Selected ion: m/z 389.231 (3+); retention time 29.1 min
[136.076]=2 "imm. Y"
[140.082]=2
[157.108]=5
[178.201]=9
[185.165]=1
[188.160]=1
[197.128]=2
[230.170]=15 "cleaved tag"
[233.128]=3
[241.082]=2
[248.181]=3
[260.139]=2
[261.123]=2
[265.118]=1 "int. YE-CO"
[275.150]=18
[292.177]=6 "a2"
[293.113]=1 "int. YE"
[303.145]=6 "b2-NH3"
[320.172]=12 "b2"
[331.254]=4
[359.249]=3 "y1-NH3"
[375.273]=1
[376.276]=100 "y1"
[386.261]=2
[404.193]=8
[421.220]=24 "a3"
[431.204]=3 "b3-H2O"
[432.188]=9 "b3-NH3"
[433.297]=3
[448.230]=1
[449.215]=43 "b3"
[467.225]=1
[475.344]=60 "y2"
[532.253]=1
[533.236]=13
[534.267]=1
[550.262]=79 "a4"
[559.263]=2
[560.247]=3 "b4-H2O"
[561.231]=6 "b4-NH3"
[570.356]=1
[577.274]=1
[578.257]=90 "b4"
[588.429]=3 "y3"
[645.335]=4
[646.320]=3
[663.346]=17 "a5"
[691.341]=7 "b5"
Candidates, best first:
1. RYEEIVK(tmt), probability 0.99
Modified residues: a TMT 6/10/11-plex tag on K7
Formula: C50[13C]4H89N12[15N]O15
Calculated mass: 1164.6706 Da
Intensity explained: 84%
Bond coverage: 5 of 6
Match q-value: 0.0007
Protein's organism: Mus musculus
Neutral mass: 1164.671 Da

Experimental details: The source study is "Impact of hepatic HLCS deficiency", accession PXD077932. The sample derives from Mus musculus. Conditions of this sample: run type: fraction series; material: liver; genotype: Hlcs floxed; time: 24 h fasted; tmt mix: eGFP-injected control and iCre-injected Hlcs liver knockout; fraction: 8. Digested with trypsin. The fragmentation method was HCD, and the measurements were made on Orbitrap Fusion Lumos.